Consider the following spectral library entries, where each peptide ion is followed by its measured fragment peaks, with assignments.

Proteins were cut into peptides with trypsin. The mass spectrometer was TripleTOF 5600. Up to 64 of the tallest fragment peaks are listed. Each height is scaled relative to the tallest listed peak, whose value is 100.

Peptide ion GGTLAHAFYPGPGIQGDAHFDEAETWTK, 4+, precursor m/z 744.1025
BEGIN PEAKS
	120.083 (9.1%) "immonium F"
	136.077 (10.2%) "immonium Y"
	248.161 (9.0%) "y(2)"
	394.243 (7.7%)
	422.241 (8.2%) "internal PGPGI"
	434.242 (9.0%) "y(3)"
	437.213 (8.9%)
	516.311 (10.1%)
	547.258 (9.1%)
	551.252 (7.8%)
	608.319 (15.8%) "b(7)"
	634.631 (46.2%) "y(17)+++"
	661.324 (12.5%)
	663.375 (7.8%)
	664.339 (11.0%) "y(5)"
	667.815 (11.2%) "y(11)++"
	679.351 (16.7%)
	680.305 (14.8%)
	685.990 (73.3%) "y(19)+++"
	722.349 (9.0%)
	727.386 (7.7%)
	732.376 (7.7%)
	734.881 (11.1%)
	735.356 (7.8%) "y(6)"
	740.334 (14.5%) "y(20)+++"
	751.338 (8.0%)
	753.833 (19.0%) "y(13)++"
	755.381 (44.0%) "b(8)"
	762.357 (11.2%)
	776.385 (7.8%)
	779.369 (28.4%)
	790.398 (9.2%)
	792.421 (13.5%)
	793.399 (8.9%)
	809.342 (12.3%) "y(14)-NH3++"
	817.865 (19.1%) "y(14)++"
	845.425 (7.8%)
	850.456 (8.1%)
	864.387 (11.2%)
	874.417 (8.5%) "y(15)++"
	878.440 (56.2%)
	890.452 (12.3%)
	890.457 (14.4%) "a(9)"
	900.456 (11.1%) "b(9)-H2O"
	902.912 (29.2%) "y(16)++"
	918.447 (100.0%) "b(9)"
	951.442 (52.9%) "y(17)++"
	979.445 (11.2%) "y(8)"
	979.953 (46.3%) "y(18)++"
	991.518 (28.6%)
	1018.506 (11.4%)
	1028.478 (42.7%) "y(19)++"
	1072.516 (58.5%) "b(11)"
	1072.537 (12.4%)
	1075.483 (8.9%)
	1092.541 (20.3%)
	1105.525 (8.1%)
	1120.547 (10.0%)
	1126.502 (20.1%) "y(9)"
	1221.572 (11.4%)
	1263.537 (8.9%)
	1327.508 (15.6%)
	2211.108 (11.1%)
	2970.779 (41.5%)
END PEAKS
Conf.: firm, 99%

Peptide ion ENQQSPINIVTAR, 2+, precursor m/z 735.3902
BEGIN PEAKS
	175.120 (2.0%) "y(1)"
	216.096 (1.5%) "a(2)"
	226.083 (7.0%) "b(2)-H2O"
	240.099 (2.1%)
	243.112 (2.9%)
	244.093 (2.3%) "b(2)"
	246.154 (3.8%) "y(2)"
	257.126 (1.7%) "internal QQ"
	325.187 (2.1%) "internal PIN"
	326.143 (1.7%)
	327.128 (1.8%)
	337.114 (5.3%)
	344.154 (1.5%) "a(3)"
	347.203 (13.8%) "y(3)"
	354.138 (11.1%) "b(3)-H2O"
	355.129 (2.4%) "b(3)-NH3"
	371.170 (4.2%) "internal NQQ"
	372.155 (4.8%) "b(3)"
	389.181 (1.4%)
	446.272 (15.3%) "y(4)"
	448.155 (3.9%)
	465.173 (3.9%)
	482.197 (7.4%) "b(4)-H2O"
	500.212 (7.1%) "b(4)"
	534.193 (2.0%)
	535.173 (2.2%)
	540.817 (1.4%) "y(10)-H2O++"
	541.232 (1.7%)
	542.224 (1.4%)
	551.223 (2.6%)
	552.208 (6.0%)
	559.354 (8.2%) "y(5)"
	569.235 (13.5%) "b(5)-H2O"
	570.213 (2.5%) "b(5)-NH3"
	587.242 (10.8%) "b(5)"
	604.843 (5.6%) "y(11)-H2O++"
	613.846 (5.1%) "y(11)++"
	673.399 (17.8%) "y(6)"
	684.345 (1.5%)
	709.365 (1.5%)
	717.878 (1.5%)
	762.340 (1.5%)
	764.385 (1.5%)
	779.369 (1.5%) "b(7)-H2O"
	786.479 (4.7%) "y(7)"
	797.406 (2.7%)
	848.409 (1.4%)
	866.503 (2.6%) "y(8)-NH3"
	883.534 (100.0%) "y(8)"
	911.426 (2.1%) "b(8)"
	970.568 (76.9%) "y(9)"
	989.450 (1.5%)
	1006.494 (7.0%) "b(9)-H2O"
	1024.505 (4.2%) "b(9)"
	1080.603 (2.9%) "y(10)-H2O"
	1081.611 (4.7%) "y(10)-NH3"
	1098.625 (29.9%) "y(10)"
	1105.568 (2.8%) "b(10)-H2O"
	1123.567 (3.2%) "b(10)"
	1209.663 (2.8%) "y(11)-NH3"
	1226.689 (3.3%) "y(11)"
	1351.707 (1.4%)
	1433.777 (2.1%)
	1451.772 (9.0%)
END PEAKS
Conf.: firm, 99%

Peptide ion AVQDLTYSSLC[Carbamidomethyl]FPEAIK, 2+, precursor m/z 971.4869
BEGIN PEAKS
	120.080 (13.3%) "immonium F"
	129.103 (17.2%) "y(1)-H2O"
	136.078 (21.5%) "immonium Y"
	147.117 (12.9%)
	201.112 (12.9%)
	204.104 (21.5%)
	213.096 (12.9%)
	230.148 (12.9%)
	233.166 (12.9%)
	244.113 (21.5%)
	299.161 (25.8%)
	301.166 (17.2%)
	344.189 (17.2%)
	376.176 (17.2%)
	385.201 (17.2%)
	389.186 (21.5%)
	411.228 (25.8%)
	414.196 (39.9%) "b(4)"
	428.207 (17.2%)
	509.260 (21.5%)
	527.284 (30.6%) "b(5)"
	557.333 (48.5%) "y(5)"
	558.307 (25.8%)
	589.285 (100.0%)
	599.298 (22.2%)
	610.321 (25.8%) "b(6)-H2O"
	628.312 (53.4%)
	636.333 (74.5%)
	669.353 (21.5%)
	676.332 (34.4%)
	705.390 (21.4%)
	769.388 (17.2%)
	788.330 (17.2%)
	803.394 (24.9%)
	814.849 (17.2%)
	835.390 (17.2%)
	852.403 (21.5%)
	864.438 (39.2%) "y(7)"
	920.404 (21.5%)
	953.445 (30.2%)
	962.468 (91.6%) "precursor-H2O++"
	962.933 (21.5%)
	965.466 (60.7%) "b(9)"
	977.505 (30.1%) "y(8)"
	1064.540 (35.6%) "y(9)"
	1072.033 (17.2%)
	1086.471 (34.9%)
	1089.546 (17.2%)
	1135.563 (17.2%)
	1151.563 (57.1%) "y(10)"
	1169.526 (17.2%)
	1193.581 (47.4%)
	1196.579 (17.2%)
	1202.545 (17.2%)
	1203.591 (17.2%)
	1212.580 (17.2%)
	1214.607 (30.2%)
	1258.675 (17.2%)
	1274.652 (17.2%)
	1309.637 (21.5%)
	1314.626 (65.9%) "y(11)"
	1389.702 (17.2%)
	1397.639 (24.5%)
	1415.682 (91.3%) "y(12)"
END PEAKS
Conf.: firm, 99%

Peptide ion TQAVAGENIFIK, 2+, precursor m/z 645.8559
BEGIN PEAKS
	119.081 (5.5%)
	171.112 (2.6%) "internal AV"
	195.075 (5.7%)
	200.102 (2.0%) "internal QA"
	207.116 (2.3%)
	230.112 (32.1%) "b(2)"
	244.161 (3.2%)
	247.102 (2.3%)
	299.171 (2.3%) "internal QAV"
	301.150 (29.8%) "b(3)"
	327.167 (2.9%)
	372.221 (8.1%) "a(4)"
	400.221 (15.7%) "b(4)"
	404.144 (2.0%)
	407.263 (9.0%) "y(3)"
	414.193 (2.6%)
	426.241 (2.6%)
	453.243 (2.0%) "b(5)-H2O"
	454.232 (2.0%) "b(5)-NH3"
	471.259 (8.2%) "b(5)"
	485.236 (3.5%)
	520.344 (2.6%) "y(4)"
	528.287 (2.8%) "b(6)"
	534.265 (2.3%)
	542.260 (2.8%)
	545.283 (2.0%)
	556.279 (2.7%)
	586.333 (2.9%) "y(11)-H2O++"
	587.283 (2.2%)
	589.323 (4.6%)
	616.290 (2.9%)
	619.322 (2.6%)
	627.352 (2.6%)
	628.324 (3.7%)
	630.950 (5.8%)
	634.394 (4.3%) "y(5)"
	637.348 (1.9%) "precursor-NH3++"
	655.339 (2.3%)
	657.328 (2.0%) "b(7)"
	658.336 (2.0%)
	689.342 (2.0%)
	702.389 (2.0%)
	703.366 (2.9%)
	745.373 (2.0%)
	763.440 (5.5%) "y(6)"
	765.366 (2.1%)
	774.363 (4.4%)
	802.405 (3.5%)
	820.457 (40.5%) "y(7)"
	844.333 (3.0%)
	874.444 (2.9%)
	884.440 (2.0%) "b(9)"
	891.490 (88.9%) "y(8)"
	915.497 (2.3%)
	958.402 (2.1%)
	990.560 (41.4%) "y(9)"
	1031.526 (2.6%) "b(10)"
	1061.595 (100.0%) "y(10)"
	1144.599 (5.2%) "b(11)"
	1172.620 (3.8%) "y(11)-NH3"
	1272.687 (3.1%)
	1286.599 (2.3%)
	1565.786 (2.9%)
	1666.880 (2.3%)
END PEAKS
Conf.: firm, 99%

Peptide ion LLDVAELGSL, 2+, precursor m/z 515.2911
BEGIN PEAKS
	129.102 (5.3%)
	132.103 (8.9%) "y(1)"
	133.089 (10.9%)
	145.062 (3.6%)
	157.098 (3.6%)
	177.118 (3.6%)
	199.185 (5.3%)
	201.125 (5.5%) "y(2)-H2O"
	215.119 (12.5%)
	219.143 (10.7%)
	245.092 (5.4%)
	258.138 (7.1%)
	371.224 (10.7%) "y(4)-H2O"
	389.241 (20.0%) "y(4)"
	390.211 (7.1%)
	435.270 (7.3%)
	436.286 (8.9%)
	459.281 (100.0%)
	479.209 (10.7%)
	497.264 (41.3%)
	498.302 (7.2%)
	512.301 (8.9%) "b(5)"
	528.285 (8.9%)
	548.358 (14.4%)
	641.350 (23.5%) "b(6)"
	661.425 (18.9%)
	672.350 (14.3%)
	688.388 (7.1%) "y(7)"
	714.371 (5.3%)
	754.445 (10.7%) "b(7)"
	769.394 (7.1%)
	770.407 (5.3%)
	785.413 (14.3%) "y(8)-H2O"
	811.456 (18.0%) "b(8)"
	829.493 (5.3%)
	853.475 (5.6%)
	867.446 (3.6%)
	871.578 (12.5%)
	880.471 (12.5%) "b(9)-H2O"
	882.481 (10.7%)
	898.497 (16.0%) "b(9)"
	935.455 (3.6%)
	995.553 (7.3%)
	996.568 (2.4%)
	1162.413 (1.8%)
	1214.595 (1.8%)
	1238.532 (1.8%)
	1300.319 (1.9%)
END PEAKS
Conf.: firm, 99%